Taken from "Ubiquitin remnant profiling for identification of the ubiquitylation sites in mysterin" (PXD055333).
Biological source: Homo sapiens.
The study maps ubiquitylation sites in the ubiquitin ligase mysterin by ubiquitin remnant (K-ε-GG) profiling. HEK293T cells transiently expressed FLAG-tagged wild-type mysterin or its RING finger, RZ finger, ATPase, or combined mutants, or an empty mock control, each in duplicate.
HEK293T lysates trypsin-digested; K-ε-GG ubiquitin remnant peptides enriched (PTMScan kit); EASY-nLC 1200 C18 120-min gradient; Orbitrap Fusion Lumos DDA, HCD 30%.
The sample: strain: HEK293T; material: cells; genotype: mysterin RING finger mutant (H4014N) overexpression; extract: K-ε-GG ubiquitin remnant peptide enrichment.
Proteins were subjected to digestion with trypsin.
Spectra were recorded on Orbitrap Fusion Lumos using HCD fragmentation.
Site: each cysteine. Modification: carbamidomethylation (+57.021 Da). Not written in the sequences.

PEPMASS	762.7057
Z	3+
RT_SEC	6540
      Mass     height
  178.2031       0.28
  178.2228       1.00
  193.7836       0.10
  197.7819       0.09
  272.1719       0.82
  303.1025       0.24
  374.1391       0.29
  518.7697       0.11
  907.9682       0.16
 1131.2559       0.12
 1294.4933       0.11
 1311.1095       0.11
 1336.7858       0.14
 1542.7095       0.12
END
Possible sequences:
1) (+42.01)-MEAVVNLYQEVMK(+114.04)HADPR (prob. 0.60)
Observed mass: 2285.095 Da
Explained peaks: 272.1719 y2, 303.1025 b2, 374.1391 b3